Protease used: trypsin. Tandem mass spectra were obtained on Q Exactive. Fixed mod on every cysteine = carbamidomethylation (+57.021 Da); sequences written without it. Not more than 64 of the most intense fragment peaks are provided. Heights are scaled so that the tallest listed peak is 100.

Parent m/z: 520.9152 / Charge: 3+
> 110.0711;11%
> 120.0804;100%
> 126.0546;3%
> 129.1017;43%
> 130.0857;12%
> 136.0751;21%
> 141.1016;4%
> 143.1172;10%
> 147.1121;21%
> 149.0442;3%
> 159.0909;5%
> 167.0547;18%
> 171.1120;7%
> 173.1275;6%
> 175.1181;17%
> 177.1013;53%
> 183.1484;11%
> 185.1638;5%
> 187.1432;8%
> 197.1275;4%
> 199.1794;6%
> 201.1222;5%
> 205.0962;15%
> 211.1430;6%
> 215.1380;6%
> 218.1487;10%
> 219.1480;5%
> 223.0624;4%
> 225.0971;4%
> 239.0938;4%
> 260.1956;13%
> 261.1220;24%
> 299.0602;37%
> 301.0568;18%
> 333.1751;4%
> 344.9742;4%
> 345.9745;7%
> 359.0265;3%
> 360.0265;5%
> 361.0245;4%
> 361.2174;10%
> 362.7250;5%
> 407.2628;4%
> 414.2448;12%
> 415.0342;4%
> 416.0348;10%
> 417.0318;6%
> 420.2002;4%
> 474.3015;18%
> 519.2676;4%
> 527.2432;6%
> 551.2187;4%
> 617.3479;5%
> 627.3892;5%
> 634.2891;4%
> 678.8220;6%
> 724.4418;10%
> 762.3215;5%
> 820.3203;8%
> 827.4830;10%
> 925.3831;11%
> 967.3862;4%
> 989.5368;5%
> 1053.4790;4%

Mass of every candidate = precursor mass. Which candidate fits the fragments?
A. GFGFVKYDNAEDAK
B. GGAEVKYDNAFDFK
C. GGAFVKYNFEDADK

Best fit: A
In terms of matched b and y ions, the counts are 9 for A, 2 for B and 2 for C.

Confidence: 99%
What each peak is: {"imm F": 120.08, "y1-H2O": 129.10, "y1-NH3": 130.09, "imm Y": 136.08, "y1": 147.11, "a2": 177.10, "y2-NH3": 201.12, "b2": 205.10, "y2": 218.15, "y3": 333.18, "y9^2": 527.24, "y12^2": 678.82, "y7": 762.32, "y8": 925.38, "y9": 1053.48}